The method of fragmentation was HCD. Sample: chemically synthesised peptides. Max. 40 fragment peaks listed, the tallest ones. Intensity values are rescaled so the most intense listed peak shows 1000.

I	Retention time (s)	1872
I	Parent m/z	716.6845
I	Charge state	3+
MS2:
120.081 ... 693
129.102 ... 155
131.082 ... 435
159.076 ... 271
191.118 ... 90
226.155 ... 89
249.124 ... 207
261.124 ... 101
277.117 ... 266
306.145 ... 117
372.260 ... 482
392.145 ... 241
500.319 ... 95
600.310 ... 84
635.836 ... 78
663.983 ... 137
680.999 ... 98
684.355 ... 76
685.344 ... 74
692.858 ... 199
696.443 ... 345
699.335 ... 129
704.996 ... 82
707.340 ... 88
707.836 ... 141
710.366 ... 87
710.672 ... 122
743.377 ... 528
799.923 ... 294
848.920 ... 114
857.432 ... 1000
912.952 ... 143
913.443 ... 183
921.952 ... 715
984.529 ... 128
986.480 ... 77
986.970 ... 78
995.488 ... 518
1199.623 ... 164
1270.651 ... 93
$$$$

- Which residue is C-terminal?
  K, lysine.

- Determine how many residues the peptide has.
  Its length is 19 residues.

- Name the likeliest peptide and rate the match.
  SAFEDLTNASQC[Carbamidomethyl]QPVQPKK, almost certain, 99%

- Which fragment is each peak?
  immonium F = 120.081, y1-H2O+ = 129.102, a2+ = 131.082, b2+ = 159.076, int PK = 226.155, int FE-CO = 249.124, int FE = 277.117, b3+ = 306.145, y3+ = 372.260, int FED = 392.145, y4+ = 500.319, y10++ = 600.310, y11++ = 635.836, y12++ = 692.858, y6+ = 696.443, y13++ = 743.377, y14++ = 799.923, y15-NH3++ = 848.920, y15++ = 857.432, y16-H2O++ = 912.952, y16-NH3++ = 913.443, y16++ = 921.952, y8+ = 984.529, y17-H2O++ = 986.480, y17-NH3++ = 986.970, y17++ = 995.488, y10+ = 1199.623, y11+ = 1270.651

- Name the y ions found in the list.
  y3, y4, y6, y8, y10, y11, y12, y13, y14, y15, y16 and y17.

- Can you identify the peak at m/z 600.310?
  m/z 600.310 is due to y10++, that is, the last 10 residues (SQCQPVQPKK), charge 2+.

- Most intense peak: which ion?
  Ion: y15++. m/z: 857.432. Corresponds to the last 15 residues (DLTNASQCQPVQPKK), charge 2+.